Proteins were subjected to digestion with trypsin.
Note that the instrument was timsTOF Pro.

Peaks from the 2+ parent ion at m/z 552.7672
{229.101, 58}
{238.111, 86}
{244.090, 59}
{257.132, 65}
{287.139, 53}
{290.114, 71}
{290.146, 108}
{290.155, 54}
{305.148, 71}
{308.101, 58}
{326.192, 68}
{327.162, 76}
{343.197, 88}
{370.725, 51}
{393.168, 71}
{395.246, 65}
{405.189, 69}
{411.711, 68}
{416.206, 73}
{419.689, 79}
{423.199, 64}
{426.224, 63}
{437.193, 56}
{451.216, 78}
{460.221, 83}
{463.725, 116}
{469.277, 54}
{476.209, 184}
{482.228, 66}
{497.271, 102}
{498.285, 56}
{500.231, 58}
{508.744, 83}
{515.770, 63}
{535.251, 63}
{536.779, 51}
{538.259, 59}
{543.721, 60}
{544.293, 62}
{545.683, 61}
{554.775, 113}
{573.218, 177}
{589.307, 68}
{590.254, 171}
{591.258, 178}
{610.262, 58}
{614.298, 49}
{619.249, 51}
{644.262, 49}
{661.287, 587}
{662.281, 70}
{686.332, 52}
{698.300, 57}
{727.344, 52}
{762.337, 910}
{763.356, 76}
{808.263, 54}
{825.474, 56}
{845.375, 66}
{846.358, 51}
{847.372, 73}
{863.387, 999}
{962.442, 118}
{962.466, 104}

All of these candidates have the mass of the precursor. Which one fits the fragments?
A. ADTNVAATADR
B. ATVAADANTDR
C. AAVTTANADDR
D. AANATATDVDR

C fits best.

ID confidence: 99%
Assigned peaks:
  290.146 y2
  476.209 y4
  590.254 y5
  661.287 y6
  762.337 y7
  863.387 y8
  343.197 b4
  644.262 y6-NH3
  845.375 y8-H2O
  846.358 y8-NH3
  497.271 b6-H2O